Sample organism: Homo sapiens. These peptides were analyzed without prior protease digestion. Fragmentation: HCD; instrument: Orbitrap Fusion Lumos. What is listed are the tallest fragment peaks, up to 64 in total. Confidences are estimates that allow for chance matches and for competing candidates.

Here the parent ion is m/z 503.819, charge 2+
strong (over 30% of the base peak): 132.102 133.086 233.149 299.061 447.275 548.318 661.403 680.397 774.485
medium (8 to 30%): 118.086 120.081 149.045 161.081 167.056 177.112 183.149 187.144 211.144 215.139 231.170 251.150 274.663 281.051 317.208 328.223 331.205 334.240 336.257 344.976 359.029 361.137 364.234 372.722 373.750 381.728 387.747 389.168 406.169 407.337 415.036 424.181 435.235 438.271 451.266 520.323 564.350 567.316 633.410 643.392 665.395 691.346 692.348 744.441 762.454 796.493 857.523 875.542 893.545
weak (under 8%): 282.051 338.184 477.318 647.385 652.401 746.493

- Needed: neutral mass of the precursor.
  1005.623 Da; that is (m/z − 1.00728) times 2.

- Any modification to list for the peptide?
  Nope.

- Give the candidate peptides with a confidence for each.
  LPSLHLITI (high, 90%); alternatively LPSHLLITI (very low, 10%)

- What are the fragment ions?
  132.102	y1
233.149	y2
796.493	y7
893.545	y8
447.275	y8^2
211.144	b2
548.318	b5
274.663	b5^2
661.403	b6
331.205	b6^2
774.485	b7
387.747	b7^2
875.542	b8
438.271	b8^2
215.139	y2-H2O
328.223	y3-H2O
643.392	b6-H2O
857.523	b8-H2O
183.149	a2
520.323	a5
633.410	a6
746.493	a7
251.150	LH internal
338.184	SLH internal
364.234	LHL internal
435.235	PSLH internal
451.266	SLHL internal
477.318	LHLI internal